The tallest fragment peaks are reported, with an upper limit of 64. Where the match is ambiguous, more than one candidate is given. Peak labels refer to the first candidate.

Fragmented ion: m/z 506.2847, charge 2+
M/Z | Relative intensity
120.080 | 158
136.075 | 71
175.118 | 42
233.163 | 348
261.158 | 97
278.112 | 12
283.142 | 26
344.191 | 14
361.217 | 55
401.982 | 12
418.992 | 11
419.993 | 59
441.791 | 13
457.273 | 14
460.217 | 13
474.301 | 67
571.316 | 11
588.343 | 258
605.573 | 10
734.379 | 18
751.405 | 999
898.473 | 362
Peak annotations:
175.118 → y1 +R
361.217 → y3 +SV
474.301 → y4 +L
588.343 → y5 +N
751.405 → y6 +Y
898.473 → y7 +F
261.158 → b2 +IF
344.191 → y3-NH3
457.273 → y4-NH3
571.316 → y5-NH3
734.379 → y6-NH3
233.163 → a2
278.112 → int YN
120.080 → imm. F
136.075 → imm. Y
Peptide call: IFYNLSVR (99%)
Molecular formula: C48H74N12O12; Intensity explained: 95%; Bonds covered: 6 of 7; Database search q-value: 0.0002; Neutral mass: 1010.555 Da

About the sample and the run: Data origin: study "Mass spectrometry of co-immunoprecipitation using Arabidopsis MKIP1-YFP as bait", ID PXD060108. Organism: Arabidopsis thaliana. Sample details: strain: Col-0; extract: anti-YFP co-immunoprecipitate. The digesting enzyme was trypsin. The experiment used Q Exactive as its mass spectrometer. Note that fragments of known charge are reported as if singly charged.